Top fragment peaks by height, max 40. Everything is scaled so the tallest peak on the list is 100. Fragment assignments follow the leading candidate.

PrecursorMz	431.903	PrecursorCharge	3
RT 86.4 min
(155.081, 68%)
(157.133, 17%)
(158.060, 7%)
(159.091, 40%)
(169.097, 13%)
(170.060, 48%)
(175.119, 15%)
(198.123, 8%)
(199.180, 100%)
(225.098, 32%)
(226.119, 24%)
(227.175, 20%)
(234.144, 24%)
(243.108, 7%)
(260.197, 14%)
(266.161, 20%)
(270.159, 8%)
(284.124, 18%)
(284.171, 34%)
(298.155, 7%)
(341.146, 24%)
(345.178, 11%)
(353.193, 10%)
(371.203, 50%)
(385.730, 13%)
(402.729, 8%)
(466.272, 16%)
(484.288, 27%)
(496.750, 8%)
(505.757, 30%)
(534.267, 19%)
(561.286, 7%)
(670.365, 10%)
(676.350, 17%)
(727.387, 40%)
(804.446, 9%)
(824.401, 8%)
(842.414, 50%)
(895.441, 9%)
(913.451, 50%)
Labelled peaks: 155.08: GP internal; 159.09: imm W; 169.10: PA internal; 199.18: a2; 225.10: SH internal; 226.12: GPA internal; 227.18: b2; 266.16: y2-H2O; 284.12: PAD internal; 284.17: y2; 341.15: GPAD internal; 353.19: y3-H2O; 371.20: y3; 466.27: y4-H2O; 484.29: y4; 496.75: y9-H2O^2; 505.76: y9^2; 534.27: y10^2; 670.37: y5; 727.39: y6; 824.40: y7-H2O; 842.41: y7; 895.44: y8-H2O; 913.45: y8
Possible sequences:
  LLGPADGWLSHK [95%]
Mods: none; Formula: C60H92N16O16; Calculated monoisotopic mass: 1292.6877 Da; Share of listed intensity explained: 77%; From protein: FG-GAP repeat domain protein (SPO0859, Q5LV43); Observed mass: 1292.687 Da; Order not fixed by the main ion series: H11-K12

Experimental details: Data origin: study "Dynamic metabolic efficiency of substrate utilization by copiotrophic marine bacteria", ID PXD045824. Species listed for the study: Alteromonas macleodii and Ruegeria pomeroyi DSS-3. Experimental condition: strain: DSS-3; material: cells; medium: glucose + acetate. For digestion, trypsin was used. For these measurements the instrument was Orbitrap Fusion.